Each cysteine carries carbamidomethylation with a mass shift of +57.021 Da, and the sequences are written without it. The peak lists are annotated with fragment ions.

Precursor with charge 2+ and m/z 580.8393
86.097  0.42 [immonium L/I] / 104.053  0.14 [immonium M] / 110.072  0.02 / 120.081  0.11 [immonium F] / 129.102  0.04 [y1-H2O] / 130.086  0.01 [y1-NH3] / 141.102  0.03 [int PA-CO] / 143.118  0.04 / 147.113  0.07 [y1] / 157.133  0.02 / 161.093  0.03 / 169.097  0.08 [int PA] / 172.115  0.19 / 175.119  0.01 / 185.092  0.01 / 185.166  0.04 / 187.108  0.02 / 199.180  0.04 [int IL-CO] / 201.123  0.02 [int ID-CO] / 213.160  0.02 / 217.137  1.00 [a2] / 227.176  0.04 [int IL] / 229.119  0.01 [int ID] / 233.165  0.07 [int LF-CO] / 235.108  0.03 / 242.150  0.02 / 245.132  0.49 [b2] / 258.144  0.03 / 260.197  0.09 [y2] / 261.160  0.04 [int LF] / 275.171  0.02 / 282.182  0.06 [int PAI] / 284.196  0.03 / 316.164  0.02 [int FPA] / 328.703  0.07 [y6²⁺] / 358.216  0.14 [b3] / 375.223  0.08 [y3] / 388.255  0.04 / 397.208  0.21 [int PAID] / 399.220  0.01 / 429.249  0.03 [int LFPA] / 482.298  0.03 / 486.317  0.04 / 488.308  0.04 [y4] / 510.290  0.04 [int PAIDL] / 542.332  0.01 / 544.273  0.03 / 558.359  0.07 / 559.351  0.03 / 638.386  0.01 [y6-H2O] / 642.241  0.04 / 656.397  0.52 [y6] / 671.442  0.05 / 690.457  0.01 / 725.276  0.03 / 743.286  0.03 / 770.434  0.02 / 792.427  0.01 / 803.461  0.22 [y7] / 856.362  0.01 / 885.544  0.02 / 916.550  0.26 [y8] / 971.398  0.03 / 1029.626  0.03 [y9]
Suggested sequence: MILFPAIDLK
Confidence in the match: 99%
Alternatives: none
Mods: none
Molecular formula: C56H93N11O13S
Calculated mass: 1159.6675 Da
Matched intensity: 81%
Backbone bonds with an ion: 8 of 9
Neutral mass: 1159.664 Da
Order not shown by the fragments: P5-A6
Probable co-eluting peptide: DPDGDAATLDVLAVLQK [z=3] - 275.171 y2 | 388.255 y3 | 558.359 y5 | 671.442 y6 | 743.286 b8 | 856.362 b9 | 885.544 y8 | 971.398 b10

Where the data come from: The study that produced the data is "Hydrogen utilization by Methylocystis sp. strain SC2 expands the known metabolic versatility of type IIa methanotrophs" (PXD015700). The sample analysed here came from Methylocystis hydrogenophila. Recorded for this sample: strain: SC2; material: cells. Digestion protease: trypsin. Instrument | Q Exactive.